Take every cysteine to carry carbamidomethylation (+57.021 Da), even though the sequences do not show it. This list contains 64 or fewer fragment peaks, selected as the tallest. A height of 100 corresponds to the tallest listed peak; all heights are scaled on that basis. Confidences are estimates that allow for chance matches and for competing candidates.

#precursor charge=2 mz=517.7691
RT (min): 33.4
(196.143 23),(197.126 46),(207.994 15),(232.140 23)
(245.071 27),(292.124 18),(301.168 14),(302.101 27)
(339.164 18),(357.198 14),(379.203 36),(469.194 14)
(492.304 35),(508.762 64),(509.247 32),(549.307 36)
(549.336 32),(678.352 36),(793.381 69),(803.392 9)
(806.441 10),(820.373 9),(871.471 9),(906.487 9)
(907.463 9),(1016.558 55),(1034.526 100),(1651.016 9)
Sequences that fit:
- QLDEGLFGR | 0.99
Modified residues: none
Molecular formula: C45H71N13O15
Intensity explained: 55%
Bonds covered: 5 of 8
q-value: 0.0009
Taxon: Mus musculus
Measured neutral mass: 1033.524 Da
Residues whose order the peaks leave open: Q1-L2, G5-L6, G8-R9
Ions assigned: 232.140 y2, 379.203 y3, 549.307 y5, 678.352 y6, 793.381 y7, 803.392 b7, 339.164 b3-H2O, 469.194 b4-NH3, 508.762 precursor-H2O(2+), 509.247 precursor-NH3(2+), 1034.526 precursor

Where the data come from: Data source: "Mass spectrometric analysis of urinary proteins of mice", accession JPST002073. Taxonomy: Mus musculus. The sample: material: urine. The sample was digested using trypsin. Recorded on TripleTOF 5600.